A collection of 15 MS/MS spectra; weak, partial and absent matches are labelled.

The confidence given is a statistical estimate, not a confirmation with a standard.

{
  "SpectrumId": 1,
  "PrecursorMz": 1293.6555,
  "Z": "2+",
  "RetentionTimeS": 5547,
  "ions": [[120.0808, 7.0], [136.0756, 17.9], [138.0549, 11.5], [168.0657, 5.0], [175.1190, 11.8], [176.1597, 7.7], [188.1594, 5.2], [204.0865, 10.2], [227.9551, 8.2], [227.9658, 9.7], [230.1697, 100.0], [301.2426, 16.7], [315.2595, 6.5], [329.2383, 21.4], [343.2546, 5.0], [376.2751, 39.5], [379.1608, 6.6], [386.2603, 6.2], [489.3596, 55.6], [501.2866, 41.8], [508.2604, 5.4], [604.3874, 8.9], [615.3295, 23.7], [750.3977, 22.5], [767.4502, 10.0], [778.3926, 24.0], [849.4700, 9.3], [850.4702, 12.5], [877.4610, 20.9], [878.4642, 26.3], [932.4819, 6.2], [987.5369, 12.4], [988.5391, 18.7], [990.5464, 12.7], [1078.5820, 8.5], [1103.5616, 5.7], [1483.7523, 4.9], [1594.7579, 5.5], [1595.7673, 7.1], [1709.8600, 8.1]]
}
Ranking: {"(tmt)-VGDNYVLSQFEDGYYDLK(tmt) via the M+3 peak": "70%", "(tmt)-VGDNYVLSQ(deam)FEDGYYDLK(tmt) via the M+2 peak": "25%"}
Assignments for the first candidate: 120.0808 immonium F, 136.0756 immonium Y, 230.1697 intact tag, 301.2426 a1+, 329.2383 b1+, 376.2751 y1+, 386.2603 b2+, 489.3596 y2+, 501.2866 b3+, 604.3874 y3+, 615.3295 b4+, 750.3977 a5+, 767.4502 y4+, 778.3926 b5+, 849.4700 a6+, 850.4702 a6+ isotope, 877.4610 b6+, 878.4642 b6+ isotope, 987.5369 y6+, 988.5391 y6+ isotope, 990.5464 b7+

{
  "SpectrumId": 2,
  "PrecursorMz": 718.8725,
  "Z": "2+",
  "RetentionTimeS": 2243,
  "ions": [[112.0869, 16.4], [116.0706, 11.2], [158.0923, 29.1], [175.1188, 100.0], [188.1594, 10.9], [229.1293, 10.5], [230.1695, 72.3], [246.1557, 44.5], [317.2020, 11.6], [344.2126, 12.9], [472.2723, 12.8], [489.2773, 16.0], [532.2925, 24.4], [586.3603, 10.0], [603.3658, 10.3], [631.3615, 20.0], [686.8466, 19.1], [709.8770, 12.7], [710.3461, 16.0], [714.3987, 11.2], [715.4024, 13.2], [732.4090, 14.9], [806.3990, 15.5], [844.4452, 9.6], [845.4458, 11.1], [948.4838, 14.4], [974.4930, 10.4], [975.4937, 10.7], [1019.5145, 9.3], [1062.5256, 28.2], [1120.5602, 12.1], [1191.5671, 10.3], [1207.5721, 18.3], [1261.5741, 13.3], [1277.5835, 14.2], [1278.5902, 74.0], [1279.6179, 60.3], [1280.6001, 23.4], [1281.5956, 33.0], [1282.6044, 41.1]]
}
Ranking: {"(tmt)-STNVTSENLSR": "90%"}
Assignments: 112.0869 immonium R-NH3, 158.0923 y1-NH3+, 175.1188 y1+, 230.1695 intact tag, 317.2020 b1+, 489.2773 y4+, 532.2925 b3+, 603.3658 a4+, 631.3615 b4+, 709.8770 parent-H2O++, 714.3987 b5-H2O+, 732.4090 b5+, 806.3990 y7+, 948.4838 b7+, 1019.5145 y9+, 1062.5256 b8+, 1120.5602 y10+

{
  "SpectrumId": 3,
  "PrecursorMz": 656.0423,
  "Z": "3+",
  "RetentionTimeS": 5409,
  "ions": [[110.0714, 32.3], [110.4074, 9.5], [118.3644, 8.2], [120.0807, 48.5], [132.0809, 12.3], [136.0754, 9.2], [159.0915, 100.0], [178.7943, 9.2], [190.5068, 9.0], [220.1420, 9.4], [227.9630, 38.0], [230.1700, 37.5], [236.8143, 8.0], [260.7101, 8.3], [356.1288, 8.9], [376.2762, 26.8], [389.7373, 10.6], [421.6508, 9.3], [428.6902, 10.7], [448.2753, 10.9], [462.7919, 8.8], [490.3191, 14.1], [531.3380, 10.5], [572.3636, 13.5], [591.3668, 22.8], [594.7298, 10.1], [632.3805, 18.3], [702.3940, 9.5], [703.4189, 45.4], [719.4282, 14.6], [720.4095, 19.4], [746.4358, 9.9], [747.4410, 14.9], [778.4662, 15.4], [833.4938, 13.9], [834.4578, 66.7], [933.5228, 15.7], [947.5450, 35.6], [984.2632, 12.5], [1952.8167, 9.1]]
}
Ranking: {"(tmt)-LTSTAMLWLQ(deam)TNK(tmt)": "90%"}
Assignments: 159.0915 immonium W, 230.1700 intact tag, 376.2762 y1+, 490.3191 y2+, 531.3380 b3+, 591.3668 y3+, 632.3805 b4+, 702.3940 y4-H2O+, 703.4189 b5+, 720.4095 y4+, 833.4938 y5+, 834.4578 b6+, 947.5450 b7+

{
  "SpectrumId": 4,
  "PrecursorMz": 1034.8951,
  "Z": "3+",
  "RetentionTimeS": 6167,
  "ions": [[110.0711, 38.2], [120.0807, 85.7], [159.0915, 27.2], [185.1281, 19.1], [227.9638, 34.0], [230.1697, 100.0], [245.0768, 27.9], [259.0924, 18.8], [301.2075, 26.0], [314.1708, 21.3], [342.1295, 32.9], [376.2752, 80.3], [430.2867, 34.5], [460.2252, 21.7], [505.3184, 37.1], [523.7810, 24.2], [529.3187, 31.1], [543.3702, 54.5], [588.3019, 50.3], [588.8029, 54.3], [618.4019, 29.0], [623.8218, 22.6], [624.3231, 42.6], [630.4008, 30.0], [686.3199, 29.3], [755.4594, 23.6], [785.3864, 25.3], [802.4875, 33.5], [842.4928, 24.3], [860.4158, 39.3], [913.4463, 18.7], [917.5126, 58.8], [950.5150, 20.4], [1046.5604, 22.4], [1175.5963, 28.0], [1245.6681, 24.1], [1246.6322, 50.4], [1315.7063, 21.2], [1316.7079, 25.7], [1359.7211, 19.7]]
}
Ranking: {"(tmt)-SIISTADEEALLAELASSDLSHLEK(tmt) via the M+2 peak": "99%"}
Assignments: 110.0711 immonium H, 185.1281 internal AL, 230.1697 intact tag, 245.0768 internal DE, 259.0924 internal EE, 314.1708 internal EAL, 376.2752 y1+, 430.2867 b2+, 505.3184 y2+, 543.3702 b3+, 618.4019 y3+, 630.4008 b4+, 755.4594 y4+, 802.4875 b6+, 842.4928 y5+, 917.5126 b7+, 1046.5604 b8+, 1175.5963 b9+, 1246.6322 b10+, 1315.7063 y10+, 1316.7079 y10+ isotope, 1359.7211 b11+

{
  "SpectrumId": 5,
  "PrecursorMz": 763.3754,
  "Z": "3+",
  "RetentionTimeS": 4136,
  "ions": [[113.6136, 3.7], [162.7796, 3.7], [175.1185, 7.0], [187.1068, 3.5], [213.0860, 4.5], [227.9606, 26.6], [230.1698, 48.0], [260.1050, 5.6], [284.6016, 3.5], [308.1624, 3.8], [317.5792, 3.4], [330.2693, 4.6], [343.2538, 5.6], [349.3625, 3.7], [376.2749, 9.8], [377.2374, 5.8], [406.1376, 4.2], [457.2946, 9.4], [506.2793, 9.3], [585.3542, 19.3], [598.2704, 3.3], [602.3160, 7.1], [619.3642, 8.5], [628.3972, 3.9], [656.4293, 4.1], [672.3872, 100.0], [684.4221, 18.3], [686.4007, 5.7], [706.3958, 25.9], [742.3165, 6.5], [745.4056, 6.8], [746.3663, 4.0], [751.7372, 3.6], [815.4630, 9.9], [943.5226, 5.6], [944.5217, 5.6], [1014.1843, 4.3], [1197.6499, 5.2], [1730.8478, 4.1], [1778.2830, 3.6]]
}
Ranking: {"(tmt)-LNQVMQMETQINNHSDR via the M+1 peak": "98%"}
Assignments: 175.1185 y1+, 230.1698 intact tag, 343.2538 b1+, 457.2946 b2+, 585.3542 b3+, 598.2704 y10-H2O++, 656.4293 a4+, 684.4221 b4+, 742.3165 y6+, 815.4630 b5+, 943.5226 b6+, 944.5217 b6+ isotope

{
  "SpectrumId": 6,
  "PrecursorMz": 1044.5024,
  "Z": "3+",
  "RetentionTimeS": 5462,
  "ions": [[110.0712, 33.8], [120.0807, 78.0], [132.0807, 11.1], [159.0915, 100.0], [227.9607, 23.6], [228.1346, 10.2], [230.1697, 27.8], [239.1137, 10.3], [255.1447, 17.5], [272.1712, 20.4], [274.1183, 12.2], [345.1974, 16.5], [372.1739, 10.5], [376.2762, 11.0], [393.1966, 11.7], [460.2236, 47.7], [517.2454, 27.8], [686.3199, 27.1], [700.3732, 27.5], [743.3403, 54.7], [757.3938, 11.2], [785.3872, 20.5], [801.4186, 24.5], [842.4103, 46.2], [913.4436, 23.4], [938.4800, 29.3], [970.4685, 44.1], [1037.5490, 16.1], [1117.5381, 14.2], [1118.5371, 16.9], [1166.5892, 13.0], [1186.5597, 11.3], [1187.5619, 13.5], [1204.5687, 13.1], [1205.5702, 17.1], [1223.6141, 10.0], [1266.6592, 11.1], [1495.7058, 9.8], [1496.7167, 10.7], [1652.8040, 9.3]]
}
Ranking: {"(tmt)-DDPE(cam)VQFSWFVDDVEVHTAQTQPR": "70%"}
Assignments: 110.0712 immonium H, 120.0807 immonium F, 159.0915 immonium W, 228.1346 internal VQ, 230.1697 intact tag, 239.1137 internal HT, 255.1447 y2-NH3+, 272.1712 y2+, 274.1183 internal SW, 345.1974 b1+, 460.2236 b2+, 700.3732 y6+, 743.3403 b4+, 801.4186 y7+, 842.4103 b5+, 938.4800 y8+, 970.4685 b6+, 1037.5490 y9+, 1117.5381 b7+, 1118.5371 b7+ isotope, 1166.5892 y10+, 1186.5597 b8-H2O+, 1187.5619 b8-H2O+ isotope, 1204.5687 b8+, 1205.5702 b8+ isotope, 1495.7058 y13+, 1496.7167 y13+ isotope

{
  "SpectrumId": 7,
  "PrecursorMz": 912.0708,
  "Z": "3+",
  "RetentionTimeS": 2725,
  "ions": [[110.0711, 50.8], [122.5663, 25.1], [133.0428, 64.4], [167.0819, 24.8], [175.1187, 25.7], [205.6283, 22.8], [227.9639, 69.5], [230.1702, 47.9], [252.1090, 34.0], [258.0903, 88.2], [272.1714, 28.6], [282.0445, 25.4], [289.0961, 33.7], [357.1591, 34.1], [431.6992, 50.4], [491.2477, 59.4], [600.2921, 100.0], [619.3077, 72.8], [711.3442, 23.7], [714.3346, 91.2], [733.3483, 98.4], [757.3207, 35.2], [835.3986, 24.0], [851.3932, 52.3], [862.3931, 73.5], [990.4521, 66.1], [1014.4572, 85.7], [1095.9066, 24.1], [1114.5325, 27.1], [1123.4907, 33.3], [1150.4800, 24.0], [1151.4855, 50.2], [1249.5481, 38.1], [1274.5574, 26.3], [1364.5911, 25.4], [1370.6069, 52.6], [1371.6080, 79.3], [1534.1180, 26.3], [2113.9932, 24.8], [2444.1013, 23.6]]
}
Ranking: {"(tmt)-TC(cam)QNEQC(cam)VNPC(cam)VYHNPC(cam)APR via the M+1 peak": "98%"}
Assignments: 110.0711 immonium H, 133.0428 immonium C(cam), 175.1187 y1+, 230.1702 intact tag, 252.1090 internal HN, 258.0903 internal PC(cam), 272.1714 y2+, 289.0961 internal C(cam)Q, 357.1591 internal PC(cam)V, 491.2477 b2+, 600.2921 y5+, 619.3077 b3+, 714.3346 y6+, 733.3483 b4+, 851.3932 y7+, 862.3931 b5+, 990.4521 b6+, 1014.4572 y8+, 1150.4800 b7+, 1151.4855 b7+ isotope, 1249.5481 b8+, 1370.6069 y11+, 1371.6080 y11+ isotope

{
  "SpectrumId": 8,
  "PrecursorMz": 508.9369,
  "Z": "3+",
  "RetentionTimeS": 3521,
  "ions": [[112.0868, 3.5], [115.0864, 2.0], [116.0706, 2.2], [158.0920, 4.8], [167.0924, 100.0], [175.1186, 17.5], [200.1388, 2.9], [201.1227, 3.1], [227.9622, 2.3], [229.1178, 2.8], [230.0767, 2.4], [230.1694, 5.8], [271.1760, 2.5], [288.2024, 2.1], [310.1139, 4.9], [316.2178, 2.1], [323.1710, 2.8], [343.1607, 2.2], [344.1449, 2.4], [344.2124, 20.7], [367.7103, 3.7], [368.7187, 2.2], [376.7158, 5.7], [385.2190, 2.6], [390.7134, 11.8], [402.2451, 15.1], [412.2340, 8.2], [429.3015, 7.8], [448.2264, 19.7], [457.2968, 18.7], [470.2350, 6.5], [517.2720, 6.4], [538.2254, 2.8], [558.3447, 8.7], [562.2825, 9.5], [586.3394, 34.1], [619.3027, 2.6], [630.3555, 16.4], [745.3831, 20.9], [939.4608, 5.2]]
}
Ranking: {"(tmt)-NLEH(cam)DLDNLR": "90%"}
Assignments: 112.0868 immonium R-NH3, 158.0920 y1-NH3+, 175.1186 y1+, 201.1227 internal DL-CO, 229.1178 internal DL, 230.0767 internal DN, 230.1694 intact tag, 271.1760 y2-NH3+, 288.2024 y2+, 310.1139 internal H(cam)D, 316.2178 a1+, 343.1607 internal LDN, 344.1449 internal DLD, 344.2124 b1+, 385.2190 y3-NH3+, 390.7134 b4++, 402.2451 y3+, 429.3015 a2+, 448.2264 b5++, 457.2968 b2+, 470.2350 y7++, 517.2720 y4+, 538.2254 internal H(cam)DLD, 558.3447 a3+, 562.2825 b7++, 586.3394 b3+, 619.3027 b8++, 630.3555 y5+, 745.3831 y6+, 939.4608 y7+

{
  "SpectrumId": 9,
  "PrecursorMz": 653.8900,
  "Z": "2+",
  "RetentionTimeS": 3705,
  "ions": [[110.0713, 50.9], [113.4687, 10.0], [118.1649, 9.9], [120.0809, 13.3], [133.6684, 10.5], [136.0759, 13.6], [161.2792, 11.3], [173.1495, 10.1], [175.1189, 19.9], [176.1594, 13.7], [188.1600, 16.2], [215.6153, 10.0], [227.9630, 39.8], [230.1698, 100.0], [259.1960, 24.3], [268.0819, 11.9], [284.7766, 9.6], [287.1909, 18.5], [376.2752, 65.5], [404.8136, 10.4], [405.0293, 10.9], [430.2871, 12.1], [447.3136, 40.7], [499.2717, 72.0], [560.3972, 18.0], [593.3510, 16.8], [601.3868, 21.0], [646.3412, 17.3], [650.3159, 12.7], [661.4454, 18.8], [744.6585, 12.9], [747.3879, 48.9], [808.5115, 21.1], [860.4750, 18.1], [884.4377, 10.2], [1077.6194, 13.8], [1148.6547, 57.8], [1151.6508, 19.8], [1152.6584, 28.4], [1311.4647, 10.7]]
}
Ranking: {"(tmt)-GPN(deam)FTIAK(tmt)": "98%"}
Assignments: 120.0809 immonium F, 230.1698 intact tag, 259.1960 a1+, 287.1909 b1+, 376.2752 y1+, 430.2871 y2-NH3+, 447.3136 y2+, 499.2717 b3+, 560.3972 y3+, 646.3412 b4+, 661.4454 y4+, 747.3879 b5+, 808.5115 y5+, 860.4750 b6+

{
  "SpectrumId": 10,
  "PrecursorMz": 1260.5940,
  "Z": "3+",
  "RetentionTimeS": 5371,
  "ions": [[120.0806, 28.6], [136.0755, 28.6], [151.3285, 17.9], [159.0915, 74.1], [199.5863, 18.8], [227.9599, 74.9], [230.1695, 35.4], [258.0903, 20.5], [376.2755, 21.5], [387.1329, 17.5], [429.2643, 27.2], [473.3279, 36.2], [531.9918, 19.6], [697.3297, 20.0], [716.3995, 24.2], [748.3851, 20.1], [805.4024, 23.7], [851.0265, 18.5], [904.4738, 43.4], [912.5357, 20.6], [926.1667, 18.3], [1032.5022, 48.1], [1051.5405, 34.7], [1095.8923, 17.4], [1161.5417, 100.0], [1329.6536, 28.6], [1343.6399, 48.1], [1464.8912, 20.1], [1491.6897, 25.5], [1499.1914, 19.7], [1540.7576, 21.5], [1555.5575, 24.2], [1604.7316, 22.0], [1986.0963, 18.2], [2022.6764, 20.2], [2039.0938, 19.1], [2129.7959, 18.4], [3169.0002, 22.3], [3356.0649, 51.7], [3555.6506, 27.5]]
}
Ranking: {"(tmt)-QQFDGVFYEWVPYTNAPNPC(cam)ELNC(cam)M(ox)PK(tmt) via the M+1 peak": "60%", "(tmt)-QQFDGVFYEWVPYTN(deam)APNPC(cam)ELNC(cam)M(ox)PK(tmt)": "20%"}
Assignments for the first candidate: 120.0806 immonium F, 136.0755 immonium Y, 159.0915 immonium W, 230.1695 intact tag, 376.2755 y1+, 387.1329 internal PC(cam)E, 473.3279 y2+, 697.3297 y9++, 716.3995 y4-CH4SO+, 748.3851 b4+, 805.4024 b5+, 904.4738 b6+, 1051.5405 b7+, 1329.6536 y9-CH4SO+, 1343.6399 b9+, 1604.7316 y11+

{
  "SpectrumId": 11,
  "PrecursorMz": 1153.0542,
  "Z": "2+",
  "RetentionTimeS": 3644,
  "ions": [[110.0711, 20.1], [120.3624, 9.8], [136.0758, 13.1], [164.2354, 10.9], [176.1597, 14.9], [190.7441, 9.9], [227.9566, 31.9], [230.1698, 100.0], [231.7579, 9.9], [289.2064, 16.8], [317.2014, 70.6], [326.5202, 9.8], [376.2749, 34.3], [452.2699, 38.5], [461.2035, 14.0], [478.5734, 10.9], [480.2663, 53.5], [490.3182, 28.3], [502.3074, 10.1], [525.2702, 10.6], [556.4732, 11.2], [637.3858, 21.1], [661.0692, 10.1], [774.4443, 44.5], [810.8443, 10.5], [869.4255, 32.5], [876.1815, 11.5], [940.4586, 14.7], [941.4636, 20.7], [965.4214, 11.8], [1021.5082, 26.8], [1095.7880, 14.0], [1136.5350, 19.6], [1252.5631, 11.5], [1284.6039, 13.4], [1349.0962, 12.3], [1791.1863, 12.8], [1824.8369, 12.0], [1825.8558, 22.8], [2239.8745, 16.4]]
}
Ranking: {"(tmt)-SYPYEAIDDSC(cam)HFNK(tmt) via the M+1 peak": "99%"}
Assignments: 110.0711 immonium H, 136.0758 immonium Y, 230.1698 intact tag, 289.2064 a1+, 317.2014 b1+, 376.2749 y1+, 452.2699 a2+, 461.2035 internal PYEA, 480.2663 b2+, 490.3182 y2+, 637.3858 y3+, 774.4443 y4+, 869.4255 b5+, 940.4586 b6+, 941.4636 b6+ isotope, 1021.5082 y6+, 1136.5350 y7+, 1824.8369 y13+, 1825.8558 y13+ isotope

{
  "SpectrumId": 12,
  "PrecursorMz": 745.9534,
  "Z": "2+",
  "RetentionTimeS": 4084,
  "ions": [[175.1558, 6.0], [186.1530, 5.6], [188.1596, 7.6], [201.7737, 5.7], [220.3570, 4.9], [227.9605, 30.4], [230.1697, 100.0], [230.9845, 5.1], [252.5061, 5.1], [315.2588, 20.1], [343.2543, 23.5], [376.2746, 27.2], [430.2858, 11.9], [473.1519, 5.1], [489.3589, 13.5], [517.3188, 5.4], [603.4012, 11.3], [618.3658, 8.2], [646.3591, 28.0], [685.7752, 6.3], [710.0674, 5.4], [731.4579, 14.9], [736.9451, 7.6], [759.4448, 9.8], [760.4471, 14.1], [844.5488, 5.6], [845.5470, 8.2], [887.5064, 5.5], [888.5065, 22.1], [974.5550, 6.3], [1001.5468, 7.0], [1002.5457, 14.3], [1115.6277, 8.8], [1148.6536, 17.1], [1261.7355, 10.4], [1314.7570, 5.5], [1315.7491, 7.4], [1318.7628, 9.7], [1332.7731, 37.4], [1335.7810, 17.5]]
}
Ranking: {"(tmt)-LSSELQNLK(tmt) via the M+1 peak": "99%"}
Assignments: 230.1697 intact tag, 315.2588 a1+, 343.2543 b1+, 376.2746 y1+, 430.2858 b2+, 489.3589 y2+, 517.3188 b3+, 603.4012 y3+, 618.3658 a4+, 646.3591 b4+, 731.4579 y4+, 736.9451 parent-NH3++, 759.4448 b5+, 760.4471 b5+ isotope, 844.5488 y5+, 845.5470 y5+ isotope, 887.5064 b6+, 888.5065 b6+ isotope, 1001.5468 b7+, 1002.5457 b7+ isotope

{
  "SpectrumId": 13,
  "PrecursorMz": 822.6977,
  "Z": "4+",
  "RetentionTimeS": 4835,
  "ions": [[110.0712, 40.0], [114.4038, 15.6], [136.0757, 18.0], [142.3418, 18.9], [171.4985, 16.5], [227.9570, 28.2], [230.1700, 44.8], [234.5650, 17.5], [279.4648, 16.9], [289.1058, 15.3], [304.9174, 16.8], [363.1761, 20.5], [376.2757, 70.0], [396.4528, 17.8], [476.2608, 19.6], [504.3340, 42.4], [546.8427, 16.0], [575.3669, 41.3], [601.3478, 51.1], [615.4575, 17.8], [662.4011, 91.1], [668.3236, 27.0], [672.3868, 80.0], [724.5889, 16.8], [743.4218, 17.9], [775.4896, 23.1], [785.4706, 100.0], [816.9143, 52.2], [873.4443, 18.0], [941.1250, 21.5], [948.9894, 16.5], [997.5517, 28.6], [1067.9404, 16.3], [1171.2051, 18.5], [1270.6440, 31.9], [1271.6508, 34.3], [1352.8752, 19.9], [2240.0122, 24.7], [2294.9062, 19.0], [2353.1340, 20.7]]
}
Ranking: {"(tmt)-NSVAALPDGTDPHQLPGLDGLDVLSAQK(tmt) via the M+1 peak": "90%"}
Assignments: 110.0712 immonium H, 230.1700 intact tag, 363.1761 internal PHQ, 376.2757 y1+, 476.2608 internal PHQL, 504.3340 y2+, 575.3669 y3+, 601.3478 b4+, 662.4011 y4+, 672.3868 b5+, 775.4896 y5+, 785.4706 b6+, 816.9143 b14++, 873.4443 b15++, 997.5517 b8+, 1270.6440 b11+, 1271.6508 b11+ isotope

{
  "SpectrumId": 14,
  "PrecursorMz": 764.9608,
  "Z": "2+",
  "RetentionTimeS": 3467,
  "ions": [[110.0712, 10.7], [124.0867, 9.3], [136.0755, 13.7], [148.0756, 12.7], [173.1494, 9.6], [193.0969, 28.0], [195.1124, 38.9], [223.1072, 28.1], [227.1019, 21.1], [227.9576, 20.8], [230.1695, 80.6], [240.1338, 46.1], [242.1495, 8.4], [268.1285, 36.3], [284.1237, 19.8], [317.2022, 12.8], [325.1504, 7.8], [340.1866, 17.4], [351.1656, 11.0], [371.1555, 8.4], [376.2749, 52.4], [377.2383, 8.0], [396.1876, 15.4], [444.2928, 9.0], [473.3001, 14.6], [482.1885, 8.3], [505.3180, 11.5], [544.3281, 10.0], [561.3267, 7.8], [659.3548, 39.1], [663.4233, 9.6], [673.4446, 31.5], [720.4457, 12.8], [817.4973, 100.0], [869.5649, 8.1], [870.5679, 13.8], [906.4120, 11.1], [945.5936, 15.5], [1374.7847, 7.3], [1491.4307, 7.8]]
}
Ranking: {"(tmt)-SVQDPVPSIK(tmt) via the M+1 peak": "99%"}
Assignments: 230.1695 intact tag, 317.2022 b1+, 376.2749 y1+, 544.3281 b3+, 659.3548 b4+, 673.4446 y4+, 869.5649 y6+, 870.5679 y6+ isotope

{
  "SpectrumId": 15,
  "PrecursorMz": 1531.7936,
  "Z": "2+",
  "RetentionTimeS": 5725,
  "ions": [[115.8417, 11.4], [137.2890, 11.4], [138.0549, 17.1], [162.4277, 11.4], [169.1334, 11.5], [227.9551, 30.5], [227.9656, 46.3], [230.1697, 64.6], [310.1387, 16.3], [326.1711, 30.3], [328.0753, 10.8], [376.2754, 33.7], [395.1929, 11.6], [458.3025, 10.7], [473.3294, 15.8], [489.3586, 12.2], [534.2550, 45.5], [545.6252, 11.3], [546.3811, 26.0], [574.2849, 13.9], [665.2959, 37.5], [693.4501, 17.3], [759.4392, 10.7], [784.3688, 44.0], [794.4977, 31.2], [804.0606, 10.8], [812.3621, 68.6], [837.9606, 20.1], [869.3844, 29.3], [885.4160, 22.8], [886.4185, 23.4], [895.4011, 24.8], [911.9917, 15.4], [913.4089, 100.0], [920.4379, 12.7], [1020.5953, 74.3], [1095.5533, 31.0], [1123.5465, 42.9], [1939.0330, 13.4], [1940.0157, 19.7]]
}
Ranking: {"(tmt)-SGC(cam)MFTPIPVELTSYEPETFGLK(tmt) via the M+1 peak": "99%"}
Assignments: 230.1697 intact tag, 326.1711 internal PVE, 376.2754 y1+, 489.3586 y2+, 534.2550 b3+, 546.3811 y3+, 665.2959 b4+, 693.4501 y4+, 784.3688 a5+, 794.4977 y5+, 812.3621 b5+, 885.4160 a6+, 886.4185 a6+ isotope, 895.4011 b6-H2O+, 913.4089 b6+, 1020.5953 y7+, 1095.5533 a8+, 1123.5465 b8+, 1939.0330 y15+

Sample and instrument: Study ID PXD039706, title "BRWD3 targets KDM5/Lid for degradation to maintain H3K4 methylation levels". Sample: Drosophila melanogaster. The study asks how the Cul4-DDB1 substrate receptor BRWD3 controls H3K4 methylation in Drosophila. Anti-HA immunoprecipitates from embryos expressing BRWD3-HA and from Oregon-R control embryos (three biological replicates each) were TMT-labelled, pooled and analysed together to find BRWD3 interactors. Protein digestion was performed with trypsin. Spectra from Orbitrap Fusion, fragmentation method HCD.